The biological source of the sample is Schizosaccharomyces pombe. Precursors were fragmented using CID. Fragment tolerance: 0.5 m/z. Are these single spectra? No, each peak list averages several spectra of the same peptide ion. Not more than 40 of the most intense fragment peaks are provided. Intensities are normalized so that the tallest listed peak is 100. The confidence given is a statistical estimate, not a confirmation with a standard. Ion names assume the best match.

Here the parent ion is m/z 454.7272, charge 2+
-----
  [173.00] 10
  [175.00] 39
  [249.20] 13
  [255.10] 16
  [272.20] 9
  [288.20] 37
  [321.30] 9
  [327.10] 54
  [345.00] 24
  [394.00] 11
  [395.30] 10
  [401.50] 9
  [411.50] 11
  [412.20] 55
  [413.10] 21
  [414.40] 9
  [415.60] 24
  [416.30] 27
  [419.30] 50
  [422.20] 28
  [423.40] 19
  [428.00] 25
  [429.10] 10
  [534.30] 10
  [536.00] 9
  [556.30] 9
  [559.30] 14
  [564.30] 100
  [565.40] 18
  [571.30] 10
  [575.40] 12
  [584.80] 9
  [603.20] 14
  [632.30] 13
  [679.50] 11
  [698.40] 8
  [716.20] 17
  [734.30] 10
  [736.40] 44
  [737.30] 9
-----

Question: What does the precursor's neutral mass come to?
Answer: The m/z less the proton mass (1.00728), all multiplied by 2, is 907.440 Da.

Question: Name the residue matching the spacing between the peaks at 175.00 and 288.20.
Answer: That is a gap of 113.20, so it matches leucine or isoleucine (L/I) (residue mass 113.08).

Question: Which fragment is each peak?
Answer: [(175.00, "y1"), (288.20, "y2"), (564.30, "y4"), (679.50, "y5"), (736.40, "y6"), (173.00, "b2"), (345.00, "b4"), (734.30, "b7"), (327.10, "b4-H2O"), (603.20, "b6-H2O"), (565.40, "y4 13C"), (737.30, "y6 13C")]

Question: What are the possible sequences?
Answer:
1. GDGDIYLR, probability 99%